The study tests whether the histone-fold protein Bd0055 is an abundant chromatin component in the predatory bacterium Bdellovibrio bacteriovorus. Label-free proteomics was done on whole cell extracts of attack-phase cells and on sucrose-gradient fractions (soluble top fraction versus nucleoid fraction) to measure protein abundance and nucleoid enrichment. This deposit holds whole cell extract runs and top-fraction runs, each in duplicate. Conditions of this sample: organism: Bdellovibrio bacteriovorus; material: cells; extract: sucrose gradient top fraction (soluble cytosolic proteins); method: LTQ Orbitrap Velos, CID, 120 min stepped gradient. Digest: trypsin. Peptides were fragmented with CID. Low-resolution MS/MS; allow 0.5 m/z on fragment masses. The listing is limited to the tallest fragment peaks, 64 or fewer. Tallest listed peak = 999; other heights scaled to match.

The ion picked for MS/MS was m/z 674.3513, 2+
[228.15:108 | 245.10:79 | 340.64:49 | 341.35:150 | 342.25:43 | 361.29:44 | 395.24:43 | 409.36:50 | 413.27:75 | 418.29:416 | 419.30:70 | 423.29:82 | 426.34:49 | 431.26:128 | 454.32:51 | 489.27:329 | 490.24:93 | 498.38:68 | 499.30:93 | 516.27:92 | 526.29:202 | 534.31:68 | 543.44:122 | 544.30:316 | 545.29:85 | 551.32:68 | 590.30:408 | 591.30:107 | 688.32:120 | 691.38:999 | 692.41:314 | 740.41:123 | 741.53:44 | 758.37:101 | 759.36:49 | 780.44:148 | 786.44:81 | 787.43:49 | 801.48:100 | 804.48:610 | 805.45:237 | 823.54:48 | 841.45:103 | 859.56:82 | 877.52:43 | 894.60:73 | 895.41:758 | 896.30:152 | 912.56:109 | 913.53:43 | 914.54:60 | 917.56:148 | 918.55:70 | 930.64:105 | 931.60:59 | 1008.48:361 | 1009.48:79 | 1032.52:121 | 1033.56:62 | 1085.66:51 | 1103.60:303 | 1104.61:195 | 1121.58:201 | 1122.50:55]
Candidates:
1) LMADLITTAGADR (tentative)
2) LMADLLTTAGADR (tentative)
Mass alone cannot separate the I and L versions.
Annotated peaks for the first candidate: b2-17 (228.15); b2 (245.10); y3 (361.29); b4-18 (413.27); y4 (418.29); y4+i (419.30); b4 (431.26); y5 (489.27); y5+i (490.24); a5 (516.27); b5-18 (526.29); y11-18(2+) (543.44); b5 (544.30); b5+i (545.29); y6 (590.30); y6+i (591.30); y7 (691.38); y7+i (692.41); b7-18 (740.41); b7-18+i (741.53); b7 (758.37); b7+i (759.36); y8-18 (786.44); y8 (804.48); y8+i (805.45); b8-18 (841.45); b8 (859.56); b9-18 (912.56); y9 (917.56); y9+i (918.55); b9 (930.64); b9+i (931.60); y10 (1032.52); y10+i (1033.56); y11-18 (1085.66); y11 (1103.60); y11+i (1104.61)